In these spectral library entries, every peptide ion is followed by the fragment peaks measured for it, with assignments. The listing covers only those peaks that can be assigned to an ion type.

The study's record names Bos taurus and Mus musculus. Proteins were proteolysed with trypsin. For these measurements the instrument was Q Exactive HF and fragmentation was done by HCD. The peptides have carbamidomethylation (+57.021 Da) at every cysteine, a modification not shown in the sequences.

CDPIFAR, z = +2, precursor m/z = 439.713
1) (603.361, 960) [y5]
2) (506.310, 240) [y4]
3) (393.224, 585) [y3]
4) (376.198, 106) [y3-NH3]
5) (302.185, 192) [y5^2+]
6) (276.065, 224) [b2]
7) (248.069, 142) [a2]
8) (211.144, 182) [internal-PI]
9) (183.149, 459) [internal-PI-CO]
10) (175.119, 557) [y1]
11) (158.092, 124) [y1-NH3]
12) (133.043, 298) [a1]
13) (120.081, 406) [imm(F)]
14) (86.097, 999) [imm(L/I)]
15) (70.066, 624) [imm(P)]
Confidence: 95%